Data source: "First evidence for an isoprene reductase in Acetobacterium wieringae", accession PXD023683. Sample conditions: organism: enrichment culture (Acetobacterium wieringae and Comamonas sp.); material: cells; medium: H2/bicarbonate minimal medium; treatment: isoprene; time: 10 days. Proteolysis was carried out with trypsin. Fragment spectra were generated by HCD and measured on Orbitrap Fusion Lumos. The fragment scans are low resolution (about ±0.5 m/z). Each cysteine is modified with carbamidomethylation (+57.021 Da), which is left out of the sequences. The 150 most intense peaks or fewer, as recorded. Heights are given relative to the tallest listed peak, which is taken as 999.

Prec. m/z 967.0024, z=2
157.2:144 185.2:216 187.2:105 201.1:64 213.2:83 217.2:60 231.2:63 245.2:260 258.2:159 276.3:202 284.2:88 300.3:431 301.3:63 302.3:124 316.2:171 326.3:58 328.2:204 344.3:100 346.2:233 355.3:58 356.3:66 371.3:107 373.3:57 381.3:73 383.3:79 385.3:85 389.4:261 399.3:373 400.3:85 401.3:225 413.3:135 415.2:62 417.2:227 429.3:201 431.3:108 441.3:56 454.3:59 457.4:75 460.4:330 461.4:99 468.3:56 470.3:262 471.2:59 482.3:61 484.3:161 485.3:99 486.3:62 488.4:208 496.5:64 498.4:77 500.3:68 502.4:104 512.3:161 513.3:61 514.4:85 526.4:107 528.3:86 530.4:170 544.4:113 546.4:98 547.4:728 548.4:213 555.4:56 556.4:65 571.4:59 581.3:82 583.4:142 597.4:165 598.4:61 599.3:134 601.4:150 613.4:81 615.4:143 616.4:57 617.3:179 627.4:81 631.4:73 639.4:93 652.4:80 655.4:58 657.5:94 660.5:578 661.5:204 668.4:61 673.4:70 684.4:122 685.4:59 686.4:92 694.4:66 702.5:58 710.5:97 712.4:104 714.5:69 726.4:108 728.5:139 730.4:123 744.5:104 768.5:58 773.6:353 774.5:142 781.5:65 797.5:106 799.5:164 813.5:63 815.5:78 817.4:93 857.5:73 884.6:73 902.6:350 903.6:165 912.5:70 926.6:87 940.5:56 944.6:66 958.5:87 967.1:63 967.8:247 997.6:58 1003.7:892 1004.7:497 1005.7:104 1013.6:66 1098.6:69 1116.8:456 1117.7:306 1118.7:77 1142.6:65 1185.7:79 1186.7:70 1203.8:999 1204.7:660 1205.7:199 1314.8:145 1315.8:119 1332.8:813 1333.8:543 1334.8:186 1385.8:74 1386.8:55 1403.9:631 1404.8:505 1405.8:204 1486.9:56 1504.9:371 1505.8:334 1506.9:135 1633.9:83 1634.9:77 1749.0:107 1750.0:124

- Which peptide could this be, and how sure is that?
  1. IADETAESLTEILSAIEK | 99%

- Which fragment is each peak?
  276.3 -> y(2); 389.4 -> y(3); 460.4 -> y(4); 547.4 -> y(5); 660.5 -> y(6); 773.6 -> y(7); 902.6 -> y(8); 1003.7 -> y(9); 1116.8 -> y(10); 1203.8 -> y(11); 1332.8 -> y(12); 1403.9 -> y(13); 1504.9 -> y(14); 1633.9 -> y(15); 1749.0 -> y(16); 185.2 -> b(2); 300.3 -> b(3); 429.3 -> b(4); 530.4 -> b(5); 601.4 -> b(6); 730.4 -> b(7); 817.4 -> b(8); 258.2 -> y(2)-18; 884.6 -> y(8)-18; 1098.6 -> y(10)-18; 1185.7 -> y(11)-18; 1314.8 -> y(12)-18; 1385.8 -> y(13)-18; 1486.9 -> y(14)-18; 512.3 -> b(5)-18; 583.4 -> b(6)-18; 712.4 -> b(7)-18; 799.5 -> b(8)-18; 912.5 -> b(9)-18; 1013.6 -> b(10)-18; 1142.6 -> b(11)-18; 157.2 -> a(2); 401.3 -> a(4); 502.4 -> y(9)^2+ or a(5); 461.4 -> y(4) M+1; 548.4 -> y(5) M+1; 661.5 -> y(6) M+1; 774.5 -> y(7) M+1; 903.6 -> y(8) M+1; 1004.7 -> y(9) M+1; 1117.7 -> y(10) M+1; 1204.7 -> y(11) M+1; 1333.8 -> y(12) M+1; 1404.8 -> y(13) M+1; 1505.8 -> y(14) M+1; 1634.9 -> y(15) M+1; 1750.0 -> y(16) M+1

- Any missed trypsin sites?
  Zero.